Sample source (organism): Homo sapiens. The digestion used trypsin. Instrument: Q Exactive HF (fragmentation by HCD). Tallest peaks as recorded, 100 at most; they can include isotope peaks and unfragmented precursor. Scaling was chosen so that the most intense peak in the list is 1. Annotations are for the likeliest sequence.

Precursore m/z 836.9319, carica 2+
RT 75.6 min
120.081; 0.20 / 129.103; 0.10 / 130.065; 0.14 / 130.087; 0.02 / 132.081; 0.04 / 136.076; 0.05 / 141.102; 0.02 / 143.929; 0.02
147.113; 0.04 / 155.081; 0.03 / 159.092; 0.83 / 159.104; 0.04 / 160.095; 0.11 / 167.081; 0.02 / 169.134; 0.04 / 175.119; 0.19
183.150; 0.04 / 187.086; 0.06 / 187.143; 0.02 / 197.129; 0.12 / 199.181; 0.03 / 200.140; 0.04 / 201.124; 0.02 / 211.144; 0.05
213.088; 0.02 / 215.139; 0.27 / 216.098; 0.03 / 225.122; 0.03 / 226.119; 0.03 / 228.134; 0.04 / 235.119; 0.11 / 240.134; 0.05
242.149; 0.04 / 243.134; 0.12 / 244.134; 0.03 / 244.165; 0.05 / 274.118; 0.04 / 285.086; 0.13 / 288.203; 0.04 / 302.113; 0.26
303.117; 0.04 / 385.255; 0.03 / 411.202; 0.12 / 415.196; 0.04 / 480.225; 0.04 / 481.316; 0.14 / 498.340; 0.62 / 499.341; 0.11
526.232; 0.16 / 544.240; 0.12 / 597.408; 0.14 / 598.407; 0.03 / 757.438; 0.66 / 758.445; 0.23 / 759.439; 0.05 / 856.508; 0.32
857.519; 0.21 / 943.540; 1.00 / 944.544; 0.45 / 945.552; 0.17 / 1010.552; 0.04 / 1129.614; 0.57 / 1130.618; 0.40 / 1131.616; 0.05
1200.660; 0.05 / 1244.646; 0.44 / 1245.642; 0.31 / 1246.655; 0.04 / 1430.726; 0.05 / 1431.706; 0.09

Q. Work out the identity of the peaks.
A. 175.119 y1 +R, 288.203 y2 +L, 498.340 y4 +PL, 597.408 y5 +V, 757.438 y6 +C[+57.0215], 856.508 y7 +V, 943.540 y8 +S, 1129.614 y9 +W, 1244.646 y10 +D, 1430.726 y11 +W, 243.134 b2 +EL, 544.240 b4 +WD, 481.316 y4-NH3, 225.122 b2-H2O, 411.202 b3-H2O, 526.232 b4-H2O, 215.139 a2, 169.134 internal VP-CO, 183.150 internal PL-CO, 197.129 internal VP, 211.144 internal PL, 274.118 internal WS, 302.113 internal WD, 415.196 internal LWD, 159.092 imm(W), 160.095 imm(W) isotope, 303.117 internal WD isotope, 499.341 y4 isotope, 598.407 y5 isotope, 758.445 y6 isotope, 857.519 y7 isotope, 944.544 y8 isotope, 945.552 y8 2nd isotope, 1130.618 y9 isotope, 1131.616 y9 2nd isotope, 1245.642 y10 isotope, 1246.655 y10 2nd isotope

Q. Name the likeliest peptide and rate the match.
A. ELWDWSVC[+57.0215]VPLLR
Est. probability: 99%
Competing matches: none

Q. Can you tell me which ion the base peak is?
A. Peak at m/z 943.540, assigned y8: the last 8 residues (SVCVPLLR), charge 1+.

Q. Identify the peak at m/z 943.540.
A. The peak at m/z 943.540 is the ion y8, which here means the last 8 residues (SVCVPLLR), charge 1+.

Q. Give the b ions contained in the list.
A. b2 and b4.